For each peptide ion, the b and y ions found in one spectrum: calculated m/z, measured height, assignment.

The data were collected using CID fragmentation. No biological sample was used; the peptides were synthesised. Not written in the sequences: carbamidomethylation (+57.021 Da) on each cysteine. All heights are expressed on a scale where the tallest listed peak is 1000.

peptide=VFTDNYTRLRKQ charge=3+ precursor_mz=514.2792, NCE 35
147.076=1 "y1+"
216.140=1 "y3++"
247.144=57 "b2+"
272.682=1 "y4++"
275.171=1 "y2+"
348.192=5 "b3+"
350.732=2 "y5++"
401.256=3 "y6++"
431.272=1 "y3+"
463.219=5 "b4+"
482.788=5 "y7++"
499.241=3 "b8++"
539.809=52 "y8++"
544.357=2 "y4+"
577.262=1 "b5+"
597.323=49 "y9++"
647.847=1000 "y10++"
697.881=17 "b11++"
721.381=121 "y11++"
740.325=1 "b6+"
841.373=1 "b7+"

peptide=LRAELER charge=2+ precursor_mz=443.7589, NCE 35
175.119=611 "y1+"
270.192=196 "b2+"
292.182=12 "b5++"
304.162=37 "y2+"
309.166=3 "y5++"
341.230=55 "b3+"
387.217=73 "y6++"
417.246=377 "y3+"
470.272=440 "b4+"
546.288=96 "y4+"
583.356=209 "b5+"
617.325=666 "y5+"
712.399=1000 "b6+"

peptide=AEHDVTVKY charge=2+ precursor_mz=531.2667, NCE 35
182.081=63 "y1+"
201.087=25 "b2+"
227.090=1 "b4++"
310.176=197 "y2+"
327.148=1 "b6++"
338.146=78 "b3+"
362.697=8 "y6++"
409.245=55 "y3+"
431.227=1000 "y7++"
440.730=149 "b8++"
453.173=90 "b4+"
495.748=48 "y8++"
510.292=103 "y4+"
552.241=169 "b5+"
609.361=81 "y5+"
653.289=137 "b6+"
724.388=168 "y6+"
752.357=544 "b7+"
861.446=101 "y7+"
880.452=112 "b8+"
990.489=1 "y8+"

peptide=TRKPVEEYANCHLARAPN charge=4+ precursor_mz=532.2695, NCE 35
193.629=1 "b3++"
229.130=6 "y4++"
230.114=70 "y2+"
237.810=1 "b6+++"
242.156=14 "b4++"
258.156=36 "b2+"
260.149=3 "y7+++"
264.648=2 "y5++"
280.824=5 "b7+++"
291.690=60 "b5++"
301.151=28 "y3+"
321.190=11 "y6++"
335.178=3 "b8+++"
351.507=2 "y9+++"
356.211=35 "b6++"
375.186=17 "y10+++"
386.251=56 "b3+"
389.720=91 "y7++"
396.872=10 "b10+++"
420.732=74 "b7++"
457.252=130 "y4+"
469.735=54 "y8++"
472.554=21 "y12+++"
483.304=53 "b4+"
502.264=54 "b8++"
528.289=4 "y5+"
533.596=7 "b13+++"
537.783=37 "b9++"
557.275=47 "b14+++"
562.275=97 "y10++"
582.372=91 "b5+"
594.804=90 "b10++"
623.641=1000 "y16+++"
632.988=135 "b16+++"
641.373=360 "y6+"
643.807=184 "y11++"
674.819=302 "b11++"
675.674=89 "y17+++"
708.328=209 "y12++"
711.415=38 "b6+"
743.349=173 "b12++"
772.849=184 "y13++"
778.432=50 "y7+"
799.891=3 "b13++"
822.383=18 "y14++"
835.409=6 "b14++"
840.457=19 "b7+"
913.460=1 "b15++"
934.957=1 "y16++"
938.463=8 "y8+"
948.979=1 "b16++"
1003.521=3 "b8+"
1052.505=4 "y9+"
1074.558=5 "b9+"
1123.542=2 "y10+"
1188.601=8 "b10+"
1286.606=1 "y11+"
1348.631=1 "b11+"

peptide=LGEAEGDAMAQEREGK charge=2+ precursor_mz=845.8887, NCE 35
300.155=35 "b3+"
333.177=23 "y3+"
371.193=50 "b4+"
474.732=13 "y8++"
489.278=211 "y4+"
500.235=66 "b5+"
510.251=61 "y9++"
557.257=52 "b6+"
567.764=15 "y10++"
596.275=151 "y11++"
618.321=259 "y5+"
660.796=119 "y12++"
672.284=305 "b7+"
679.804=19 "b13++"
696.315=645 "y13++"
743.321=102 "b8+"
744.325=57 "b14++"
746.379=317 "y6+"
760.836=267 "y14++"
772.836=52 "b15++"
789.347=254 "y15++"
817.416=636 "y7+"
874.361=66 "b9+"
945.398=64 "b10+"
948.457=410 "y8+"
1019.494=1000 "y9+"
1073.457=60 "b11+"
1134.521=172 "y10+"
1191.542=686 "y11+"
1202.499=74 "b12+"
1320.585=156 "y12+"
1358.600=80 "b13+"
1391.622=52 "y13+"
1487.643=161 "b14+"
1520.665=4 "y14+"
1544.665=32 "b15+"
1577.686=4 "y15+"

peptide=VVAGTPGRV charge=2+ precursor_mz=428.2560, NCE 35
199.144=394 "b2+"
265.158=1 "y5++"
270.181=93 "b3+"
274.187=4 "y2+"
327.203=29 "b4+"
329.188=233 "y7++"
331.209=10 "y3+"
369.716=32 "b8++"
378.722=20 "y8++"
428.250=3 "b5+"
428.262=3 "y4+"
525.303=3 "b6+"
529.309=60 "y5+"
582.325=1 "b7+"
586.331=156 "y6+"
657.368=1000 "y7+"
738.426=4 "b8+"
756.436=15 "y8+"

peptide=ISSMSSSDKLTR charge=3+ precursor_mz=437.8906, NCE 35
175.119=4 "y1+"
195.129=1 "y3++"
201.123=147 "b2+"
259.176=8 "y4++"
276.167=3 "y2+"
288.155=5 "b3+"
316.690=1 "y5++"
389.251=8 "y3+"
403.722=19 "y7++"
419.196=9 "b4+"
447.238=74 "y8++"
462.211=2 "b9++"
506.228=2 "b5+"
512.758=78 "y9++"
517.346=17 "y4+"
518.753=6 "b10++"
556.274=1000 "y10++"
569.276=1 "b11++"
593.260=1 "b6+"
599.790=724 "y11++"
632.373=4 "y5+"
680.292=1 "b7+"
719.405=2 "y6+"
795.319=2 "b8+"
806.437=2 "y7+"
893.469=3 "y8+"
923.414=1 "b9+"
1024.509=1 "y9+"
1036.498=1 "b10+"

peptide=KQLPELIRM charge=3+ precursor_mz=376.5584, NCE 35
129.084=16 "b2++"
150.058=27 "y1+"
210.125=111 "y3++"
234.152=82 "b4++"
257.161=32 "b2+"
266.667=517 "y4++"
298.674=443 "b5++"
306.159=193 "y2+"
331.189=13 "y5++"
355.216=334 "b6++"
370.245=109 "b3+"
379.715=4 "y6++"
411.758=99 "b7++"
419.243=1000 "y3+"
436.257=35 "y7++"
467.298=57 "b4+"
489.808=146 "b8++"
500.286=15 "y8++"
532.328=607 "y4+"
596.340=645 "b5+"
661.370=38 "y5+"
709.424=79 "b6+"
758.423=2 "y6+"
822.508=1 "b7+"

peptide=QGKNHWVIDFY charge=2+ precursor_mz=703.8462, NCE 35
283.146=36 "b5++"
314.182=10 "b3+"
329.150=717 "y2+"
376.185=152 "b6++"
425.720=53 "b7++"
428.225=20 "b4+"
444.177=222 "y3+"
482.262=88 "b8++"
490.237=16 "y7++"
539.775=489 "b9++"
547.259=150 "y8++"
557.261=349 "y4+"
565.284=110 "b5+"
611.306=67 "y9++"
613.309=1000 "b10++"
656.329=165 "y5+"
751.363=88 "b6+"
842.408=174 "y6+"
850.432=264 "b7+"
963.516=292 "b8+"
979.467=67 "y7+"
1078.543=240 "b9+"
1093.510=35 "y8+"
1221.605=8 "y9+"
1225.611=21 "b10+"
1278.627=3 "y10+"

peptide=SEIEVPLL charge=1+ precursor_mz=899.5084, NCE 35
330.166=59 "b3+"
342.239=456 "y3+"
441.307=171 "y4+"
459.209=111 "b4+"
558.277=1000 "b5+"
570.350=24 "y5+"
655.330=77 "b6+"
683.434=26 "y6+"
768.414=324 "b7+"

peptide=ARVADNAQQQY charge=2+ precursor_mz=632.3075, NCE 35
182.081=10 "y1+"
228.146=24 "b2+"
257.143=50 "b5++"
310.140=114 "y2+"
314.164=6 "b6++"
327.214=27 "b3+"
349.683=24 "b7++"
398.251=103 "b4+"
413.712=54 "b8++"
438.198=102 "y3+"
477.741=205 "b9++"
513.278=147 "b5+"
541.771=1000 "b10++"
566.257=70 "y4+"
596.789=2 "y10++"
627.321=8 "b6+"
637.294=12 "y5+"
698.358=228 "b7+"
751.337=51 "y6+"
826.417=536 "b8+"
866.364=48 "y7+"
937.401=37 "y8+"
954.475=375 "b9+"
1036.469=34 "y9+"
1082.534=25 "b10+"

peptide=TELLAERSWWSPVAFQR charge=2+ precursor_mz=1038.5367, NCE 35
303.178=8 "y2+"
344.182=16 "b3+"
450.246=25 "y3+"
457.266=13 "b4+"
521.283=47 "y4+"
528.303=9 "b5+"
620.352=9 "y5+"
632.317=4 "y10++"
657.345=22 "b6+"
680.338=17 "b11++"
710.368=369 "y11++"
717.404=176 "y6+"
774.889=34 "y12++"
778.399=11 "b13++"
804.436=183 "y7+"
810.408=25 "y13++"
813.446=97 "b7+"
866.950=55 "y14++"
887.452=12 "b15++"
900.479=47 "b8+"
923.492=1000 "y15++"
951.481=11 "b16++"
990.516=198 "y8+"
1086.558=49 "b9+"
1176.595=136 "y9+"
1263.627=263 "y10+"
1272.637=124 "b10+"
1359.669=167 "b11+"
1419.728=7 "y11+"
1456.722=8 "b12+"
1548.771=5 "y12+"
1555.790=66 "b13+"
1619.808=2 "y13+"
1626.828=82 "b14+"
1773.896=34 "b15+"
1901.954=76 "b16+"

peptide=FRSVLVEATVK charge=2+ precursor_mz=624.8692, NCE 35
246.181=203 "y2+"
302.184=12 "b5++"
304.177=81 "b2+"
323.692=11 "y6++"
347.229=166 "y3+"
351.719=21 "b6++"
380.234=12 "y7++"
391.209=21 "b3+"
416.240=96 "b7++"
418.266=680 "y4+"
451.758=137 "b8++"
473.284=28 "y9++"
490.277=51 "b4+"
502.282=248 "b9++"
547.309=219 "y5+"
551.816=51 "b10++"
603.361=800 "b5+"
646.377=80 "y6+"
702.430=477 "b6+"
759.461=105 "y7+"
831.472=1000 "b7+"
858.529=86 "y8+"
902.509=368 "b8+"
945.562=351 "y9+"
1003.557=730 "b9+"
1101.663=24 "y10+"
1102.625=971 "b10+"

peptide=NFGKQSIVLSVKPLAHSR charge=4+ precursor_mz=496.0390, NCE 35
157.421=12 "y4+++"
175.119=22 "y1+"
195.115=3 "y5+++"
200.109=20 "y3++"
224.121=1 "b4++"
227.466=15 "y6+++"
262.119=79 "b2+"
262.151=79 "y2+"
270.164=6 "y7+++"
288.150=3 "b5++"
292.169=10 "y5++"
303.187=9 "y8+++"
319.140=26 "b3+"
331.666=25 "b6++"
332.198=74 "y9+++"
340.696=55 "y6++"
369.893=112 "y10+++"
388.208=83 "b7++"
399.210=61 "y3+"
402.915=253 "y11+++"
404.743=136 "y7++"
434.591=6 "b12+++"
437.743=74 "b8++"
440.610=30 "y12+++"
447.235=19 "b4+"
454.277=99 "y8++"
469.621=110 "y13+++"
470.247=136 "y4+"
497.793=3 "y9++"
512.307=45 "y14+++"
528.315=36 "b15+++"
537.801=25 "b10++"
554.335=1000 "y10++"
575.294=40 "b5+"
583.331=53 "y5+"
587.335=36 "b11++"
603.012=23 "b17+++"
603.870=805 "y11++"
623.035=185 "y17+++"
651.382=72 "b12++"
660.411=55 "y12++"
662.326=94 "b6+"
680.384=313 "y6+"
703.928=48 "y13++"
756.451=11 "b14++"
767.957=51 "y14++"
775.410=137 "b7+"
791.969=11 "b15++"
808.479=23 "y7+"
860.499=6 "b16++"
860.515=6 "y16++"
874.478=90 "b8+"
907.547=2 "y8+"
987.562=8 "b9+"
994.579=4 "y9+"
1074.594=1 "b10+"
1173.663=4 "b11+"